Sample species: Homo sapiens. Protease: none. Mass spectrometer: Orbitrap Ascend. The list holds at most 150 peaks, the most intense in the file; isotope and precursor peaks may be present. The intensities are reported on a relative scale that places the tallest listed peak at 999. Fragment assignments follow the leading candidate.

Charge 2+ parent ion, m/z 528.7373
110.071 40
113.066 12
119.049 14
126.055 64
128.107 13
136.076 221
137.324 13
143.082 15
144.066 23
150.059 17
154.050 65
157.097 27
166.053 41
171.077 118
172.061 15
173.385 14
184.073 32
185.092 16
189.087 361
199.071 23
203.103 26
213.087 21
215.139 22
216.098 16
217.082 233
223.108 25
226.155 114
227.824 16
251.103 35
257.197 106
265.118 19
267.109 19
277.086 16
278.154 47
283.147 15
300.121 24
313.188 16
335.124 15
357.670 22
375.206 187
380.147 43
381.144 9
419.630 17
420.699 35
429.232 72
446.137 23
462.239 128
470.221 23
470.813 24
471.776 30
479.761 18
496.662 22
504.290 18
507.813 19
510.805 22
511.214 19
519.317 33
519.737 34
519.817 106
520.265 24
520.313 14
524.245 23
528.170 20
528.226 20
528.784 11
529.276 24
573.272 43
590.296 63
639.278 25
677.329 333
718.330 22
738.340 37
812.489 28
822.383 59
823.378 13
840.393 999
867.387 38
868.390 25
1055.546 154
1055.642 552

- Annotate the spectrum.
  m/z 136.076: imm. Y
m/z 150.059: y_1
m/z 157.097: internal-SP-CO
m/z 185.092: internal-SP
m/z 189.087: a_2
m/z 199.071: b_2-H2O
m/z 216.098: internal-SQ
m/z 217.082: b_2
m/z 223.108: y_4-NH3 2+
m/z 226.155: internal-PK
m/z 251.103: internal-YS
m/z 278.154: y_2
m/z 313.188: internal-SPK
m/z 375.206: y_3
m/z 380.147: b_3
m/z 420.699: y_7 2+
m/z 462.239: y_4
m/z 519.737: p-H2O 2+
m/z 573.272: y_5-NH3
m/z 590.296: y_5
m/z 677.329: y_6
m/z 822.383: y_7-H2O
m/z 840.393: y_7

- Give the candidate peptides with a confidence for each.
  #1 SEYSQSPKM: 99%

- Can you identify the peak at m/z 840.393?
  The ion y_7 gives the peak at m/z 840.393; it corresponds to the last 7 residues (YSQSPKM), charge 1+.

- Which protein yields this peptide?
  TP53-binding protein 1 (TP53BP1, Q12888), residues 520 to 528.